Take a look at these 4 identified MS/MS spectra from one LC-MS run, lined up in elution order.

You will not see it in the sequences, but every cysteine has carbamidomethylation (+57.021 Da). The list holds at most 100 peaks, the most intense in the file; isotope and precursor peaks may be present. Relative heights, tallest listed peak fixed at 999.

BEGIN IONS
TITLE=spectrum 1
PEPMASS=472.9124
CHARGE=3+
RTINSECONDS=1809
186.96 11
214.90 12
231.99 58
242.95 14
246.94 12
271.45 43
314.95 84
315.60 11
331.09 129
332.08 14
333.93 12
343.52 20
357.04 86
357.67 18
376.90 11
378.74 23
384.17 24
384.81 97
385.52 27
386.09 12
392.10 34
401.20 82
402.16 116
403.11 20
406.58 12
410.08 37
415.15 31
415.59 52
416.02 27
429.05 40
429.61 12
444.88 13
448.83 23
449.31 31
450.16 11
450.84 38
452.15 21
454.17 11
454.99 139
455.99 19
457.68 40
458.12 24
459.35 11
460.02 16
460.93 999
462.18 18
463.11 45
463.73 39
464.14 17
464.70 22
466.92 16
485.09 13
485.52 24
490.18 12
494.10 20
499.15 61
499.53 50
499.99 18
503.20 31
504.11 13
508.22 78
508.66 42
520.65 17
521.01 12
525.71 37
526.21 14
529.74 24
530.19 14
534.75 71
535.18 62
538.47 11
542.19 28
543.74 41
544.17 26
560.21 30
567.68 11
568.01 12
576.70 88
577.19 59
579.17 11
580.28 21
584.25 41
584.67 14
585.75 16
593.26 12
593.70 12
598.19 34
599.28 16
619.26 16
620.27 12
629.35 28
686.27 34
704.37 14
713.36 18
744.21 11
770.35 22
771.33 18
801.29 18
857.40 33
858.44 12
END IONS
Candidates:
  FVHTLN[+0.9840]GSGTAVGR, probability 98%
Monoisotopic mass: 1415.7157 Da
Bond coverage: 8 of 13
Fragment matches: 231.99 -> y2, 314.95 -> y7-H2O^2, 331.09 -> y3, 357.04 -> b6^2, 401.20 -> y9-H2O^2, 402.16 -> y4, 403.11 -> y4 isotope, 410.08 -> y9^2, 503.20 -> y5, 504.11 -> y5 isotope, 542.19 -> y6-H2O, 543.74 -> b11^2, 560.21 -> y6, 576.70 -> y12-H2O^2, 580.28 -> b5-H2O, 598.19 -> b5, 599.28 -> b5 isotope, 770.35 -> b7, 857.40 -> b8, 858.44 -> b8 isotope

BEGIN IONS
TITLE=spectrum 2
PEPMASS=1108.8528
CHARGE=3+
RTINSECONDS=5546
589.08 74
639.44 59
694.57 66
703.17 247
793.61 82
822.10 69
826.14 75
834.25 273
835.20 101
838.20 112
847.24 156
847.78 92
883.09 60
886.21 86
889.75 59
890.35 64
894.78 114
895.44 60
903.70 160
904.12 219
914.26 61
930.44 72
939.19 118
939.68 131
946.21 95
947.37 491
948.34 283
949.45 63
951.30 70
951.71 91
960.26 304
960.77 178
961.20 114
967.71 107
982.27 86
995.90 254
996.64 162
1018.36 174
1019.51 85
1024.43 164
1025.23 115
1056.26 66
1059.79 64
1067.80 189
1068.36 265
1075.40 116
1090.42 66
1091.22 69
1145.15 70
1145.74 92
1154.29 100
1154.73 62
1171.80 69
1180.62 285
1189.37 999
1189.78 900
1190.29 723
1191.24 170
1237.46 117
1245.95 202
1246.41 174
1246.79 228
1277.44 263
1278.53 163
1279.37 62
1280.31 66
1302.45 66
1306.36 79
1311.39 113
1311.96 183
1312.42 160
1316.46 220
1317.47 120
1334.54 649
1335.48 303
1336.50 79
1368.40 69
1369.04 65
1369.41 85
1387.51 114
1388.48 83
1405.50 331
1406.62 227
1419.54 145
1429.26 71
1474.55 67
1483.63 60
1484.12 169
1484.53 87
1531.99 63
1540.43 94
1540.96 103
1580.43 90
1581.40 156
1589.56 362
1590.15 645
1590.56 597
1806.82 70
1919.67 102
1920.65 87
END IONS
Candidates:
  GYAYSVDHPDEACDLLIAGSN[+0.9840]GALMNTELVK, probability 90%
Monoisotopic mass: 3323.5326 Da
Bond coverage: 16 of 30
Fragment matches: 589.08 -> y5, 703.17 -> y6 or y14^2, 834.25 -> y7, 835.20 -> y7 isotope, 838.20 -> b15-H2O^2, 847.24 -> b15^2, 894.78 -> b16-H2O^2, 903.70 -> b16^2, 947.37 -> y8, 948.34 -> y8 isotope, 960.26 -> b17^2, 995.90 -> b18^2, 1018.36 -> y9, 1019.51 -> y9 isotope, 1024.43 -> b19^2, 1068.36 -> b20^2, 1075.40 -> y10, 1154.29 -> b22^2, 1189.37 -> b23^2, 1245.95 -> b24^2, 1277.44 -> y12, 1278.53 -> y12 isotope, 1302.45 -> b25-H2O^2, 1311.96 -> b25^2, 1316.46 -> y13-H2O, 1334.54 -> y13, 1335.48 -> y13 isotope, 1368.40 -> b26^2, 1387.51 -> y14-H2O, 1405.50 -> y14, 1406.62 -> y14 isotope, 1419.54 -> b27^2, 1474.55 -> b28-H2O^2, 1483.63 -> b28^2, 1580.43 -> b14, 1590.15 -> b30^2, 1919.67 -> b17, 1920.65 -> b17 isotope

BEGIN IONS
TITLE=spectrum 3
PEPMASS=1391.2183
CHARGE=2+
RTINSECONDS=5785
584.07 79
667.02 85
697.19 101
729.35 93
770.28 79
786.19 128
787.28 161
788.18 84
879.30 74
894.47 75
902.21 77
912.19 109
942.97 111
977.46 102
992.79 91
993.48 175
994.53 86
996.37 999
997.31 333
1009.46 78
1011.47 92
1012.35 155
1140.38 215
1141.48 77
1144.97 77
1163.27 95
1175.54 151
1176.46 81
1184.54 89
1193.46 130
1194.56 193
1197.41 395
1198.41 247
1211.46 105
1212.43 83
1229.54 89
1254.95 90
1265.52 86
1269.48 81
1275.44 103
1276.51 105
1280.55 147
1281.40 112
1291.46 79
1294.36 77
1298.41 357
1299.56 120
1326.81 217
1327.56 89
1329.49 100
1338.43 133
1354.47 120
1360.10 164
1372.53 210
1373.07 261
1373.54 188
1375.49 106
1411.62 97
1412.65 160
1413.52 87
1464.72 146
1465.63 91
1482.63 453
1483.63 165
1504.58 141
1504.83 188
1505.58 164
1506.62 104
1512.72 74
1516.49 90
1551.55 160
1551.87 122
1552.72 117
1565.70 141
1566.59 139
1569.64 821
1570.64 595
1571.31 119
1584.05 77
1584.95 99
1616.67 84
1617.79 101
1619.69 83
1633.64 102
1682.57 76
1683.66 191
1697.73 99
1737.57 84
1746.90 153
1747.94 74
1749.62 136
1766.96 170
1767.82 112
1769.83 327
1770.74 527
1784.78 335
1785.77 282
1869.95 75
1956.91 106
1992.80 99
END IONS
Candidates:
  AAEAAAIVNTVSISALTGGSPGSSIYSASK via the M+1 peak, probability 90%
Monoisotopic mass: 2779.4240 Da
Bond coverage: 12 of 29
Fragment matches: 697.19 -> b8, 894.47 -> b10-H2O, 912.19 -> b10, 993.48 -> b11-H2O, 994.53 -> b11-H2O isotope, 996.37 -> y10, 997.31 -> y10 isotope, 1011.47 -> b11, 1140.38 -> y12, 1141.48 -> y12 isotope, 1193.46 -> b13-H2O, 1194.56 -> b13-NH3, 1197.41 -> y13, 1198.41 -> y13 isotope, 1211.46 -> b13, 1212.43 -> b13 isotope, 1280.55 -> b14-H2O, 1298.41 -> y14, 1299.56 -> y14 isotope, 1411.62 -> y15, 1482.63 -> y16, 1483.63 -> y16 isotope, 1565.70 -> b17-H2O, 1566.59 -> b17-H2O isotope, 1569.64 -> y17, 1570.64 -> y17 isotope, 1682.57 -> y18, 1697.73 -> b19, 1769.83 -> y19, 1784.78 -> b20, 1785.77 -> b20 isotope

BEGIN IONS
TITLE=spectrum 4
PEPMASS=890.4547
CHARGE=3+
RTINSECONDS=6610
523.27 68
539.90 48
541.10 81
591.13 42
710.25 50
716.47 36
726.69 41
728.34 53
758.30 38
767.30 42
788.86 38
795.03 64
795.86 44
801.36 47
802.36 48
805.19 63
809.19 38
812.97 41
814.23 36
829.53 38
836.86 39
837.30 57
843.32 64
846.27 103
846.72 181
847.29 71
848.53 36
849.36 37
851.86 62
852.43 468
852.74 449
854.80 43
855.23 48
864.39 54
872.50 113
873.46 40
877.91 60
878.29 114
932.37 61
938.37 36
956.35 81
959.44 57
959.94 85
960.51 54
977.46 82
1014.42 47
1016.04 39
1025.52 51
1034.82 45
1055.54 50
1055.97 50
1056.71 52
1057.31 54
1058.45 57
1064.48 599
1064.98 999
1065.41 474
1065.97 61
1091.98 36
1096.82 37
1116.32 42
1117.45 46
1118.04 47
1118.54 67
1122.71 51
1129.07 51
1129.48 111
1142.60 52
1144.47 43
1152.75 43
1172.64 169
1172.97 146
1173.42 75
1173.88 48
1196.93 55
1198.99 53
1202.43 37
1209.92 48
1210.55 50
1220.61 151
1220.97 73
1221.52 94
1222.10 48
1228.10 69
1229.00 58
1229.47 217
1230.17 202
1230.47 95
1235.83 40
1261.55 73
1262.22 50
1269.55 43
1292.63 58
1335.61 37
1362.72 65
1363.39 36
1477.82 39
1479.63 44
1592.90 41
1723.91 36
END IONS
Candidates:
  LPNSEPLLLTIDAAYTLDHWEEK via the M+1 peak, probability 99%
Monoisotopic mass: 2667.3432 Da
Bond coverage: 16 of 22
Fragment matches: 541.10 -> b5, 591.13 -> y4, 728.34 -> y5, 843.32 -> y6, 846.27 -> y14^2 or b8-H2O, 852.43 -> y22^3, 864.39 -> b8, 938.37 -> y7-H2O, 956.35 -> y7, 959.94 -> y16^2, 977.46 -> b9, 1016.04 -> y17^2, 1057.31 -> y8, 1064.98 -> y18^2, 1129.48 -> y19^2, 1172.64 -> y20^2, 1202.43 -> y9-H2O, 1220.61 -> y9, 1229.47 -> y21^2, 1261.55 -> b22^2

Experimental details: The specimen is from Rhizobium cf. leguminosarum. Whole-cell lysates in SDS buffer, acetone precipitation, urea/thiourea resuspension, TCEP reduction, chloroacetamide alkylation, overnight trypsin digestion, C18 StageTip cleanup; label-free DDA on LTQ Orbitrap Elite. Experimental condition: material: whole cell lysate; treatment: sulfoquinovose. The proteins were cleaved with trypsin. The spectra come from LTQ Orbitrap Elite, and fragmentation was by CID. Fragments were measured at unit resolution, so match them within 0.5 m/z.